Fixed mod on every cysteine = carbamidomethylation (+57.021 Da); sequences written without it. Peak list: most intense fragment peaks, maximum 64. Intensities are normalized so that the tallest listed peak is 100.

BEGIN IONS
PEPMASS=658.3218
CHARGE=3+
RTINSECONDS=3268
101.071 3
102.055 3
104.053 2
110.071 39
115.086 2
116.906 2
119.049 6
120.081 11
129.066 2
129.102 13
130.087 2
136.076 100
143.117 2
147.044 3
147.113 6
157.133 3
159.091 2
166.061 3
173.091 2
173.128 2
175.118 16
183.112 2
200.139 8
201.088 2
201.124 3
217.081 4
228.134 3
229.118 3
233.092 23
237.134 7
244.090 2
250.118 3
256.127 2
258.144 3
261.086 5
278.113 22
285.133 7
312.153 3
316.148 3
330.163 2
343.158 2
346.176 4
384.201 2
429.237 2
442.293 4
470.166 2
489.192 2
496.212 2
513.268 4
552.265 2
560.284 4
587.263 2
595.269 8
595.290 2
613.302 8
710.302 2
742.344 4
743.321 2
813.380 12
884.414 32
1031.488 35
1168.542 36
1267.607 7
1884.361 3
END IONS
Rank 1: YNIDTVVHFAAESHVDR [0.99]
Molecular formula: C87H129N25O28
Error: -0.2 ppm
Explained intensity: 75%
Bond coverage: 9 of 16
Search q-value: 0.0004
Neutral mass: 1971.944 Da
Ion assignments:
  102.055 immonium E
  110.071 immonium H
  120.081 immonium F
  136.076 immonium Y
  173.128 internal-TV-CO
  175.118 y1
  183.112 internal-TV-H2O
  200.139 internal-NI-CO
  201.124 internal-TV
  217.081 internal-DT
  228.134 internal-NI
  229.118 internal-ID
  237.134 internal-VH
  250.118 a2
  261.086 b2-NH3
  278.113 b2
  285.133 internal-HF
  312.153 internal-IDT-H2O
  316.148 internal-DTV
  330.163 internal-IDT
  343.158 internal-NID
  384.201 internal-VHF
  489.192 b4-NH3
  595.290 y5-H2O
  613.302 y5
  742.344 y6
  813.380 y7
  884.414 y8
  1031.488 y9
  1168.542 y10
  1267.607 y11

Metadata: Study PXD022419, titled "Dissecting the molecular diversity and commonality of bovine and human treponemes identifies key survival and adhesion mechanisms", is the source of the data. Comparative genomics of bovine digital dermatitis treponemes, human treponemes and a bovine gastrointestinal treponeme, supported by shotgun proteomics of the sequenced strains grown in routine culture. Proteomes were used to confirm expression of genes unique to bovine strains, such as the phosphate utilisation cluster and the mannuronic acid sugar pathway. Experimental condition: material: cell pellet. Protease used: trypsin. The measurements were made on Q Exactive.